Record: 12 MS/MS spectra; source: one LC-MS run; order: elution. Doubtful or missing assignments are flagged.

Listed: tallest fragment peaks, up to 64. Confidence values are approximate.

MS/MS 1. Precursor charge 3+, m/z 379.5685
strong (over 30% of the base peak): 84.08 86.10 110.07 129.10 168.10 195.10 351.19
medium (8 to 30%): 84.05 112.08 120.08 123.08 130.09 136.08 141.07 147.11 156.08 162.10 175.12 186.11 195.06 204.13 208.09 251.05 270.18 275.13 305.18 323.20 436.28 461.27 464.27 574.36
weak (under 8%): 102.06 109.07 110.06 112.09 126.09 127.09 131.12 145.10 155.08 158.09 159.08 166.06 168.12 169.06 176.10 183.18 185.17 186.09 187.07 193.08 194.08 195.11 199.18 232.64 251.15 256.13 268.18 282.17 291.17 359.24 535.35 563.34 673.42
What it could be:
#1 RGHLVLK[Formyl]TGK (90%)
Error: +1.0 ppm; Share of listed intensity explained: 48%; Bond coverage: 7 of 9; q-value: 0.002; Observed mass: 1135.684 Da
Peak labels:
imm(K-NH3) 84.08
imm(L/I) 86.10
imm(H) 110.07
imm(R-NH3) 112.09
y1-H2O+ 129.10
y1-NH3+ 130.09
y1+ 147.11
b3++ 176.10
y2+ 204.13
b4++ 232.64
b5++ 282.17
y3+ 305.18
a3+ 323.20
b3+ 351.19
a4+ 436.28
y4+ 461.27
b4+ 464.27
a5+ 535.35
b5+ 563.34
y5+ 574.36
y6+ 673.42

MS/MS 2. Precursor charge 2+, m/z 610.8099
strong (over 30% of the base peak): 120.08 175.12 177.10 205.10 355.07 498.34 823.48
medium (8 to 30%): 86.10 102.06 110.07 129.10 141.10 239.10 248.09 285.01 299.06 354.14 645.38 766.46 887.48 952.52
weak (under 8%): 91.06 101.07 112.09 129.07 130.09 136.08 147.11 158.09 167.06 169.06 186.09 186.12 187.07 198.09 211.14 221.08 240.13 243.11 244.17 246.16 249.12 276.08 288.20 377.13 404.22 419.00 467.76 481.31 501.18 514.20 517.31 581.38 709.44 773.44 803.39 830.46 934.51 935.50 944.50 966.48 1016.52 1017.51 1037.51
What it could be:
#1 GFEGGQM[Oxidation]PLIR (99%)
Error: +2.7 ppm; Share of listed intensity explained: 68%; Bond coverage: 8 of 10; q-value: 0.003; Observed mass: 1219.605 Da
Peak labels:
imm(L/I) 86.10
imm(Q) 101.07
imm(E) 102.06
imm(R-NH3) 112.09
imm(F) 120.08
y1-NH3+ 158.09
int EG-H2O 169.06
y1+ 175.12
a2+ 177.10
int GQ 186.09
int EG 187.07
b2+ 205.10
int PL 211.14
int GGQ 243.11
y2+ 288.20
y4-NH3+ 481.31
y4+ 498.34
y5-CH4SO+ 581.38
y5+ 645.38
y6-CH4SO+ 709.44
y7-CH4SO+ 766.46
y6+ 773.44
y8-CH4SO+ 823.48
y7+ 830.46
y8+ 887.48
y9-CH4SO+ 952.52
y9+ 1016.52

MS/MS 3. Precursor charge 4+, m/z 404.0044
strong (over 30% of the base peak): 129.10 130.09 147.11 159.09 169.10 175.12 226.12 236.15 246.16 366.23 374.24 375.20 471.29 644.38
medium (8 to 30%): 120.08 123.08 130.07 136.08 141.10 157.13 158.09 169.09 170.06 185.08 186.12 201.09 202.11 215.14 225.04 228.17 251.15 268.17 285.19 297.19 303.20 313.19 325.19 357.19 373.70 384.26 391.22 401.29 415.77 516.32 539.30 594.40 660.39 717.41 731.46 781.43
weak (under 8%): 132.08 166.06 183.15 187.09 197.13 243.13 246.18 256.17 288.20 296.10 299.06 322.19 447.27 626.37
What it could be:
#1 [Carbamidomethyl]-VKVPIHVVGGVPAGVK (55%)
#2 VK[Carbamidomethyl]VPIHVVGGVPAGVK (20%)
Observed mass: 1611.988 Da
Peak labels, assuming the first:
a1+ 129.10
y1-NH3+ 130.09
y1+ 147.11
int PAG 226.12
y2-H2O+ 228.17
y5++ 236.15
y2+ 246.18
int VVG 256.17
b2-NH3+ 268.17
b2+ 285.19
y3+ 303.20
int VVGG 313.19
int GVPA 325.19
b6++ 366.23
y4+ 374.24
b3+ 384.26
b7++ 415.77
int VPIH 447.27
y5+ 471.29
b5+ 594.40
b6+ 731.46

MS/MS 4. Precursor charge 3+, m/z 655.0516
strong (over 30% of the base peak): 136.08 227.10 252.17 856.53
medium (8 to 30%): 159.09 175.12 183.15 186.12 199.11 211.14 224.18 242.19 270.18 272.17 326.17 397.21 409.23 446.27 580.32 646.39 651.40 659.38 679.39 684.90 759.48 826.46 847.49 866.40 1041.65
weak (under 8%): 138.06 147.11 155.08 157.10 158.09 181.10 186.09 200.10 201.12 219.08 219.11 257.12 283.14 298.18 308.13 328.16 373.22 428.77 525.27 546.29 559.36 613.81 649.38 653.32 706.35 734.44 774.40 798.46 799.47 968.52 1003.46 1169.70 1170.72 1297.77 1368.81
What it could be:
#1 [Formyl]-KLPEVAGAQGKPLSISALR (85%)
#2 K[Formyl]LPEVAGAQGKPLSISALR (5%)
Error: +3.4 ppm; Share of listed intensity explained: 65%; Bond coverage: 13 of 18; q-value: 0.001; Observed mass: 1962.133 Da
Peak labels, assuming the first:
b1+ 157.10
y1-NH3+ 158.09
y1+ 175.12
int LP-CO 183.15
int QG 186.09
int GK 186.12
int PE-CO 199.11
int AQ 200.10
int LS 201.12
int LP 211.14
int PE 227.10
a2+ 242.19
b2-H2O+ 252.17
int GAQ 257.12
b2+ 270.18
b5++ 298.18
int PEV 326.17
int AGAQ 328.16
int PEVA 397.21
y8++ 428.77
y4+ 446.27
int PEVAGA 525.27
y5+ 559.36
y6+ 646.39
y13++ 649.38
b13++ 659.38
y14++ 684.90
y15++ 734.44
y7+ 759.48
y17++ 847.49
y8+ 856.53
y10+ 1041.65
y11+ 1169.70
y13+ 1297.77
y14+ 1368.81

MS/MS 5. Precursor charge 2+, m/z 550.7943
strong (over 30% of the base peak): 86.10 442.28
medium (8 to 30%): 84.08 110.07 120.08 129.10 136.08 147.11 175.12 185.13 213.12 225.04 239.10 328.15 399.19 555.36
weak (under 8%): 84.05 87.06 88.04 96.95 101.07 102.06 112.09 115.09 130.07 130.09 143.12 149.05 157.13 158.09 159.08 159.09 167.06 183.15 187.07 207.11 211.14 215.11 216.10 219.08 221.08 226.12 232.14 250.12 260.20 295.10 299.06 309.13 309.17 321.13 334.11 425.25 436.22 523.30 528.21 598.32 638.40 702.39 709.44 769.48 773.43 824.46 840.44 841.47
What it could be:
#1 [Formyl]-AIDAM[Oxidation]IPIGR (90%)
Error: +4.1 ppm; Share of listed intensity explained: 54%; Bond coverage: 7 of 9; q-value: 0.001; Observed mass: 1099.574 Da
Peak labels:
imm(L/I) 86.10
imm(D) 88.04
imm(R-NH3) 112.09
y1-NH3+ 158.09
int DA-CO 159.08
y1+ 175.12
int IP-CO 183.15
a2+ 185.13
int DA 187.07
int IP 211.14
b2+ 213.12
y2-NH3+ 215.11
int AM[Oxidation] 219.08
y2+ 232.14
b3+ 328.15
int DAM[Oxidation] 334.11
b4+ 399.19
y4-NH3+ 425.25
y8-NH3++ 436.22
y4+ 442.28
b5-H2O+ 528.21
y5+ 555.36
y6-CH4SO+ 638.40
y6+ 702.39
y7-CH4SO+ 709.44
y8-CH4SO+ 824.46

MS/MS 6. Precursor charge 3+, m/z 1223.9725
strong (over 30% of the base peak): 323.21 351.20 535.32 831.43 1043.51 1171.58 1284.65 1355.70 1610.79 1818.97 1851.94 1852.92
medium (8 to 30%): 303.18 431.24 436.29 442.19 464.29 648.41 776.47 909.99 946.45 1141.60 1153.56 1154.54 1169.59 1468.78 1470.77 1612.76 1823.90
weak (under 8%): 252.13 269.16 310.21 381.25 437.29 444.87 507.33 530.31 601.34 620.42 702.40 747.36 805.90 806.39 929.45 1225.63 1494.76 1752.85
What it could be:
#1 GALPAGTN[Deamidated]GSAGSRPLSDAAVPGPVLAIQPDETAVQAGR (40%)
Observed mass: 3668.896 Da
Peak labels:
int PGP 252.13
y3+ 303.18
int PVL 310.21
int VPGP 351.20
int PVLA 381.25
y4+ 431.24
int PAGTN[Deamidated] 442.19
int PGPVL 464.29
y5+ 530.31
int PGPVLA 535.32
y6+ 601.34
y7+ 702.40
b18++ 805.90
y8+ 831.43
y18++ 909.99
y9+ 946.45
y10+ 1043.51
y11-H2O+ 1153.56
y11-NH3+ 1154.54
y11+ 1171.58
y12+ 1284.65
y13+ 1355.70
y14+ 1468.78
b18+ 1610.79
b20+ 1752.85
y18+ 1818.97
b21+ 1851.94

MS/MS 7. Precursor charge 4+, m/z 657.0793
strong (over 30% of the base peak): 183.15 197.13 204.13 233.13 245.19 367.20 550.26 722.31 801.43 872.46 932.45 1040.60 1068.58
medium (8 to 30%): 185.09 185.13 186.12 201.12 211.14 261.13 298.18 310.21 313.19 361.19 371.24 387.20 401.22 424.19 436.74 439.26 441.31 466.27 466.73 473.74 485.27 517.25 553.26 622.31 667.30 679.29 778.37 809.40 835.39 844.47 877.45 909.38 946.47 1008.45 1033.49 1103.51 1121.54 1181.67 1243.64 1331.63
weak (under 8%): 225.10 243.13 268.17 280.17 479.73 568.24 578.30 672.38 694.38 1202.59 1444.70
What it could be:
#1 M[Oxidation]LYAFHENFVLPLSHDEVVYGK with an M+1 precursor (90%)
Share of listed intensity explained: 35%; Bond coverage: 10 of 21; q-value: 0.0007; Observed mass: 2624.288 Da (M+1 peak)
Peak labels:
y2-H2O+ 186.12
b2-CH4SO+ 197.13
y2+ 204.13
a2+ 233.13
b2+ 261.13
int PLS-H2O 280.17
int PLS 298.18
int VLP 310.21
int NFV 361.19
y3+ 367.20
b3+ 424.19
y4+ 466.27
y8++ 473.74
y9++ 517.25
int PLSHD 550.26
b5-CH4SO+ 578.30
y6+ 694.38
y7+ 809.40
y8+ 946.47
y9+ 1033.49
y11+ 1243.64

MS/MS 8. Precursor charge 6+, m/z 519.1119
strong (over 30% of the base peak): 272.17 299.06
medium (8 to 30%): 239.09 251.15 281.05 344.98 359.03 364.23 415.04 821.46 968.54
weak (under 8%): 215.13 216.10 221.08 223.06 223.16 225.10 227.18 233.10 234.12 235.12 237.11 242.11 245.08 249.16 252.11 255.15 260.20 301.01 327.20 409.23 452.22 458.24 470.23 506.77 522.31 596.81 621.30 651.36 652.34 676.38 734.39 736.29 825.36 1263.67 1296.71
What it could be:
#1 LLHPSQYEWTHNLLIASHFGLELHPR with an M+1 precursor (90%)
Share of listed intensity explained: 30%; Bond coverage: 11 of 25; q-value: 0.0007; Observed mass: 3108.628 Da (M+1 peak)
Peak labels:
b2+ 227.18
y2-NH3+ 255.15
y2+ 272.17
b3+ 364.23
y3+ 409.23
y4+ 522.31
y10++ 596.81
y5+ 651.36
b6+ 676.38
y7+ 821.46
y8+ 968.54
y11+ 1263.67

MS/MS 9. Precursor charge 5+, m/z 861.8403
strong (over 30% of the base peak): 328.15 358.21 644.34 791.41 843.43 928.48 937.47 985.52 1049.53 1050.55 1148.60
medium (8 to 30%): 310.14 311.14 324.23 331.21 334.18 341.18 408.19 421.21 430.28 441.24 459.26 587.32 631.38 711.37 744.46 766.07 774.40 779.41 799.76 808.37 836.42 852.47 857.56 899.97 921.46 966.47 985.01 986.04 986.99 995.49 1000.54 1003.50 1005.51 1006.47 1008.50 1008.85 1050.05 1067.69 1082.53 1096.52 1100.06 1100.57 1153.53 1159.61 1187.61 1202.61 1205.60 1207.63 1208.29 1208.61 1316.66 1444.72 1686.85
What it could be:
#1 LEWQHNIQVGKPLLLTAGYQFREEQGDASGFFGGATPNK with an M+1 precursor (90%)
Share of listed intensity explained: 42%; Bond coverage: 13 of 38; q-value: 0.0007; Observed mass: 4304.165 Da (M+1 peak)
Peak labels:
int PLL 324.23
y3-NH3+ 341.18
y3+ 358.21
y4-H2O+ 441.24
y4+ 459.26
y6+ 587.32
y7+ 644.34
y8+ 791.41
b6+ 808.37
b7+ 921.46
y10+ 995.49
b8+ 1049.53
y11+ 1082.53
b9+ 1148.60
y21++ 1153.53
b10-H2O+ 1187.61
b10+ 1205.60
b11-NH3+ 1316.66

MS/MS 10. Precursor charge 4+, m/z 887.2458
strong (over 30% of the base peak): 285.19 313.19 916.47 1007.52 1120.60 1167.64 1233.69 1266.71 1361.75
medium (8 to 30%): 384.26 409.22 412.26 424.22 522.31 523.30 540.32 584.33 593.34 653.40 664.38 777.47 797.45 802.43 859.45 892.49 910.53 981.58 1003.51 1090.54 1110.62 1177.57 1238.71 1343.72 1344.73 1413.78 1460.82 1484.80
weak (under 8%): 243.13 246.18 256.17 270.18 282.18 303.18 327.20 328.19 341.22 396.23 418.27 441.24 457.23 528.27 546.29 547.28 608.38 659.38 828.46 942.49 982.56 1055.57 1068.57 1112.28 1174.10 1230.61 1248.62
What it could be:
#1 LVTELDDRLPPIAGDEDRLVQVLTNLLDNAVK with an M+1 precursor (55%)
Observed mass: 3544.954 Da (M+1 peak)
Peak labels:
y2+ 246.18
y5-H2O+ 528.27
y5+ 546.29
y6+ 659.38
y12++ 664.38
b17-H2O++ 916.47
b8+ 942.49
b18++ 1003.51
b9+ 1055.57
b12-H2O+ 1344.73

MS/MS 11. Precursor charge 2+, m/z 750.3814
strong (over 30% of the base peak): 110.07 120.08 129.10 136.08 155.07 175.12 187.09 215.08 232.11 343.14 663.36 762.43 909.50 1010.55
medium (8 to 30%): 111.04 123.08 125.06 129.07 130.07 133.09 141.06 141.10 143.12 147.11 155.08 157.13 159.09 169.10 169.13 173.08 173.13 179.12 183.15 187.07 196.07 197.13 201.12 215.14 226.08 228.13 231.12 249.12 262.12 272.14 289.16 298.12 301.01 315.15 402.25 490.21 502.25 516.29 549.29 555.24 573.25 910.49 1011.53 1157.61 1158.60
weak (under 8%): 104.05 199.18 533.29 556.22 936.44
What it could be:
#1 [Formyl]-WQFTFVFNINR (90%)
Error: +8.3 ppm; Share of listed intensity explained: 51%; Bond coverage: 10 of 10; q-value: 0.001; Observed mass: 1498.748 Da
Peak labels:
imm(F) 120.08
imm(W) 159.09
y1+ 175.12
a1+ 187.09
b1+ 215.08
int NI 228.13
int FT-H2O 231.12
int FT 249.12
int FN 262.12
y2-NH3+ 272.14
y2+ 289.16
a2+ 315.15
b2+ 343.14
y3+ 402.25
b3+ 490.21
y4+ 516.29
b4-H2O+ 573.25
y5+ 663.36
y6+ 762.43
y7+ 909.50
y8+ 1010.55
y9+ 1157.61

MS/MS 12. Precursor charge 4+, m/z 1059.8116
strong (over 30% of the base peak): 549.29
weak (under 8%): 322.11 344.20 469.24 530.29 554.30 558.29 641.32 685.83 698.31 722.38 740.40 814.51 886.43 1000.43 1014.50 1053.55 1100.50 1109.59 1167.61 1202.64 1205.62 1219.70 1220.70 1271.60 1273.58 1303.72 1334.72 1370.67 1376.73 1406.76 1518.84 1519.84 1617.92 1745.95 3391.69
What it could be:
#1 AVTPGQSVGGDSSQVLFTVADLDMLQVLADLYERDLALVK with an M+2 precursor (90%)
Share of listed intensity explained: 15%; Bond coverage: 13 of 39; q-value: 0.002; Observed mass: 4235.217 Da (M+2 peak)
Peak labels:
b6+ 554.30
b7+ 641.32
b8-H2O+ 722.38
b8+ 740.40
y7+ 814.51
y19++ 1109.59
y21++ 1202.64
y10+ 1219.70
y10+ isotope 1220.70
b14+ 1271.60
y11+ 1334.72
b15+ 1370.67
y13+ 1518.84
y13+ isotope 1519.84
y14+ 1617.92
y15+ 1745.95

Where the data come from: The origin of the sample is Nitrospira moscoviensis. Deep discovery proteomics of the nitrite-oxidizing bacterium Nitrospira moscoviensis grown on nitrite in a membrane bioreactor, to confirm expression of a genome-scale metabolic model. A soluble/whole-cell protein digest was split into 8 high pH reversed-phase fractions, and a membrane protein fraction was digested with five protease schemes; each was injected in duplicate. Cleavage enzyme: trypsin. The mass spectrometer used for acquisition was Q Exactive.